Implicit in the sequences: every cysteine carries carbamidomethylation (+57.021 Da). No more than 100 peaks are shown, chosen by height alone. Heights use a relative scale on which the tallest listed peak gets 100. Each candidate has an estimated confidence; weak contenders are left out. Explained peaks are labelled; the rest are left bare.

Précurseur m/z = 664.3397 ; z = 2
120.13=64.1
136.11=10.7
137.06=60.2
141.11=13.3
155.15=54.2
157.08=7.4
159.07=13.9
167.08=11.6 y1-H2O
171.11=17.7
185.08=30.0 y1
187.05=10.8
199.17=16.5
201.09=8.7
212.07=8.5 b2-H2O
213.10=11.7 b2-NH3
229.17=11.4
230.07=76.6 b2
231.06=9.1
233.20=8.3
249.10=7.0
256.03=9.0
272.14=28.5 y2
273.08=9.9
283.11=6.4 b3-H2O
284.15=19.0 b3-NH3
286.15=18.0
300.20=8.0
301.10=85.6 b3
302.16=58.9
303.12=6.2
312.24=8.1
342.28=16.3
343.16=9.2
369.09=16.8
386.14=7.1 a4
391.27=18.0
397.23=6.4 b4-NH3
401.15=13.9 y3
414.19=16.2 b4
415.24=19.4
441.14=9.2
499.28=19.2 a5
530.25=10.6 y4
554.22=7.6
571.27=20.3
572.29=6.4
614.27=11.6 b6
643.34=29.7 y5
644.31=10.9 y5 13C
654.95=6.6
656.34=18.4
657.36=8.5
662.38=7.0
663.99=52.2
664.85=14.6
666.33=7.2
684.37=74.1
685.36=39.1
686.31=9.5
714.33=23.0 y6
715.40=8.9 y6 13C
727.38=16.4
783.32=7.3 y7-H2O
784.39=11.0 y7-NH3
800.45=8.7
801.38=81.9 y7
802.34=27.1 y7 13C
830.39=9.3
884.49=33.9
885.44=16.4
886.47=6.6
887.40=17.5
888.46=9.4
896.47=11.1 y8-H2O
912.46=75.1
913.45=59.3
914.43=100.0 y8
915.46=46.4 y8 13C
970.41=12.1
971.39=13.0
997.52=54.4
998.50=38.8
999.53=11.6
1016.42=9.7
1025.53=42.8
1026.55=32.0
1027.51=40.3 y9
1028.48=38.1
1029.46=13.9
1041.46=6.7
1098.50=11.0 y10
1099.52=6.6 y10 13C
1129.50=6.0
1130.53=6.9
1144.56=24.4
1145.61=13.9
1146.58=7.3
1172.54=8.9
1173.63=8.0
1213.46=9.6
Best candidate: DNALLSAIEESR[Label:13C(6)15N(4)]
P(correct): 99%
Modified residues: a heavy SILAC label on R12; Matched intensity: 36%; Organism: Homo sapiens; Order taken from the database: D1-N2

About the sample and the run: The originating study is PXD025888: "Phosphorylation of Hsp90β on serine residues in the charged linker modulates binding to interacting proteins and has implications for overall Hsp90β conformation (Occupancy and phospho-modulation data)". Species sampled: Homo sapiens. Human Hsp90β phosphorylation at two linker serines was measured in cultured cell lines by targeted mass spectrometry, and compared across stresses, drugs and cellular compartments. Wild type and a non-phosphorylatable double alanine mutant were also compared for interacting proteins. The mass spectrometer was Orbitrap Fusion. The fragment scans are low resolution (about ±0.5 m/z).